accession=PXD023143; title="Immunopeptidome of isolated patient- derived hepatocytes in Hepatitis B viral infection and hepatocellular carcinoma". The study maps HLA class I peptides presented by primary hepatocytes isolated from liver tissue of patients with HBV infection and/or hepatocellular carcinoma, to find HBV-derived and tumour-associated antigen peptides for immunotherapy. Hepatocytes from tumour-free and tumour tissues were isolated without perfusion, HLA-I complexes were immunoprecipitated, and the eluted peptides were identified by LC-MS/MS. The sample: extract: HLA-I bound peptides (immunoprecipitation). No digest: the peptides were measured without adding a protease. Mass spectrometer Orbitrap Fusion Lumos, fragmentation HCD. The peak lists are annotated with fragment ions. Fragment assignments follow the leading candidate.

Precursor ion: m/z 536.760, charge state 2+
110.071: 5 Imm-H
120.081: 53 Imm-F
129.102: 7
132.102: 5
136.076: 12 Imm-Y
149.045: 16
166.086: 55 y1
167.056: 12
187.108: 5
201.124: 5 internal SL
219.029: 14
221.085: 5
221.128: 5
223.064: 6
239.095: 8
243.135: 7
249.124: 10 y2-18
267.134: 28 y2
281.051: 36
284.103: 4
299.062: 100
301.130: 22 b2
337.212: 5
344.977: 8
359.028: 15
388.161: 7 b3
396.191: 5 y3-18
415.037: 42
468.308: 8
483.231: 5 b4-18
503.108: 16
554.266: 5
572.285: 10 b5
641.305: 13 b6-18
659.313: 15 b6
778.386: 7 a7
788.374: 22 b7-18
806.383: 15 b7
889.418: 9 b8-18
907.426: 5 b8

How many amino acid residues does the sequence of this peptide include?
9 amino acid residues.

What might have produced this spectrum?
YHSLASFTF
How sure: 99%